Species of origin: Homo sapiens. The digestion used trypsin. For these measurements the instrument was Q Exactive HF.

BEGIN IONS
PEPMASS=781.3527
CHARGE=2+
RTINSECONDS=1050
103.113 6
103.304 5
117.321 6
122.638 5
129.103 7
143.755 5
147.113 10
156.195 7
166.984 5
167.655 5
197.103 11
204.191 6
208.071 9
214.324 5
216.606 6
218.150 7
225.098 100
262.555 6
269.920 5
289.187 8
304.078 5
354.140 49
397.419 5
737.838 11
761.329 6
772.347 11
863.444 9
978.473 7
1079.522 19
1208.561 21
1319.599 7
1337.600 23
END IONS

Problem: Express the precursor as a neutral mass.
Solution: From (m/z − 1.00728) × 2 we get 1560.691 Da.

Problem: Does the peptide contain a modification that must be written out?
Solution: Negative.

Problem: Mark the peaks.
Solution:
ion	m/z
y1 +K	147.11
y2 +A	218.15
y3 +A	289.19
y8	863.44
y9 +D	978.47
y10 +T	1079.52
y11 +E	1208.56
y12 +E	1337.60
y13 2+ +H	737.84
b2 +SH	225.10
b3 +E	354.14
y1-H2O	129.10
y12-H2O	1319.60
a2	197.10
precursor-H2O 2+	772.35

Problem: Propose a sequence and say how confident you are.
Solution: SHEETDSTKEEAAK
Estimated probability: 0.99

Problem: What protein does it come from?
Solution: Secretogranin-3 (SCG3, Q8WXD2), residues 362 to 375.

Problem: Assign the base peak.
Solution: m/z: 225.098 | Ion: b2 | Description: the first 2 residues (SH), charge 1+

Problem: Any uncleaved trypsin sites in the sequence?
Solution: Total missed: 1 (after K9).